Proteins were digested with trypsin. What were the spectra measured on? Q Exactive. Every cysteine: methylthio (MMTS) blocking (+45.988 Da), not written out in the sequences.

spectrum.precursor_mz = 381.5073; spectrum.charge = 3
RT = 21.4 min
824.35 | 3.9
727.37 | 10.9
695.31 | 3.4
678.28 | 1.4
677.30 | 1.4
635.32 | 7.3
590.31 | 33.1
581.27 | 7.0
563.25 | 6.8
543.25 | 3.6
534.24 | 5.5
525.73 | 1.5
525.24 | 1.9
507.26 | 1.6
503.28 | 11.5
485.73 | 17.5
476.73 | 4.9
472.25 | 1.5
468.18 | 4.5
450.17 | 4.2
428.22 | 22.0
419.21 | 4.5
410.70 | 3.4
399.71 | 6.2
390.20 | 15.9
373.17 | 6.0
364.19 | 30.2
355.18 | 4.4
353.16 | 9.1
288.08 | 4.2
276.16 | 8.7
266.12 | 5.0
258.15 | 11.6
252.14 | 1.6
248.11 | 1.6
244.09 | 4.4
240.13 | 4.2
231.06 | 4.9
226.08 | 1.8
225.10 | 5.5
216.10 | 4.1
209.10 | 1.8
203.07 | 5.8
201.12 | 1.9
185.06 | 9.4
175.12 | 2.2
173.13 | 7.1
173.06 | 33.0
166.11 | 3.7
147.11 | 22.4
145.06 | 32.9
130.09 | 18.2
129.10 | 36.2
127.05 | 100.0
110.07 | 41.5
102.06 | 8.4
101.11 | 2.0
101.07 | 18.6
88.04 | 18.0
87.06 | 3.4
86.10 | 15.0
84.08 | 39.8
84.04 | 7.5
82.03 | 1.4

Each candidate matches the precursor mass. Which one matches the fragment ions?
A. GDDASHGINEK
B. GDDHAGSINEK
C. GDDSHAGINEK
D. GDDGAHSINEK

D. Per candidate, the matched b and y ions number 9 for A, 10 for B, 9 for C and 13 for D.

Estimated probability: 0.99
Annotated peaks: 84.04: imm(E-H2O), 84.08: imm(K-NH3), 86.10: imm(L/I), 87.06: imm(N), 88.04: imm(D), 101.11: imm(K), 102.06: imm(E), 110.07: imm(H), 129.10: y1-H2O, 130.09: y1-NH3, 145.06: a2, 147.11: y1, 173.06: b2, 173.13: internal-SI-CO, 201.12: internal-SI, 203.07: internal-DD-CO, 209.10: internal-AH, 216.10: internal-NE-CO, 225.10: internal-HS, 226.08: internal-NE-H2O, 231.06: internal-DD, 244.09: internal-NE, 258.15: y2-H2O, 266.12: internal-GAH, 276.16: y2, 288.08: b3, 353.16: internal-GAHS, 355.18: y6-H2O^2, 364.19: y6^2, 373.17: y3-NH3, 390.20: y3, 399.71: y7^2, 419.21: y8-H2O^2, 428.22: y8^2, 476.73: y9-H2O^2, 485.73: y9^2, 503.28: y4, 534.24: y10-H2O^2, 543.25: y10^2, 590.31: y5, 727.37: y6